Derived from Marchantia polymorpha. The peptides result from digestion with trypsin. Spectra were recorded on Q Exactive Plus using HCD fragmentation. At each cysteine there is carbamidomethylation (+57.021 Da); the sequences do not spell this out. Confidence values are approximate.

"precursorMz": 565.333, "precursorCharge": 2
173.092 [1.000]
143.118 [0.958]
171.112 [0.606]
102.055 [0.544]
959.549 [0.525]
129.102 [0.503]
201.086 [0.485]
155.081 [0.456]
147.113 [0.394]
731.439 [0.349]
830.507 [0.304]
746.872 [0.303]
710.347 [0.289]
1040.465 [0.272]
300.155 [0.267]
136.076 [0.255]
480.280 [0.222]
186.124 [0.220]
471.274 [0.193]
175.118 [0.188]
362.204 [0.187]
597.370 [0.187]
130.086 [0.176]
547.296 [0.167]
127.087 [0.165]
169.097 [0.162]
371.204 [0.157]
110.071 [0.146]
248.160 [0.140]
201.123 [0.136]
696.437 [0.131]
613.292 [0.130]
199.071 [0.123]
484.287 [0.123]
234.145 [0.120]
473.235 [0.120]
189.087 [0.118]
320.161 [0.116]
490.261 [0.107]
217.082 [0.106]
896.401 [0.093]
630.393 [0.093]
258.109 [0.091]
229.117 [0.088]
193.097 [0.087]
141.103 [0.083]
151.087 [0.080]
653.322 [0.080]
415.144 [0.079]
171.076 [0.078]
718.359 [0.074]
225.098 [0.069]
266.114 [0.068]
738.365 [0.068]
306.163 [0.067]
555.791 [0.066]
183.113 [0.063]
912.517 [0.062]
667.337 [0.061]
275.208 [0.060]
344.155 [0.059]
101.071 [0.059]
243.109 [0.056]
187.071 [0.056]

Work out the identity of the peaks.
y1 at 147.113 | y2 at 275.208 | y5 at 630.393 | y6 at 731.439 | y7 at 830.507 | y8 at 959.549 | y8²⁺ at 480.280 | b2 at 171.112 | b3 at 300.155 | y1-H2O at 129.102 | y1-NH3 at 130.086 | y8-H2O²⁺ at 471.274 | a2 at 143.118 | TNQ internal at 344.155 | NQLK internal at 484.287 | imm Q at 101.071 | imm E at 102.055

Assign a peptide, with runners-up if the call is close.
AVEVTNQLKK, probability 0.99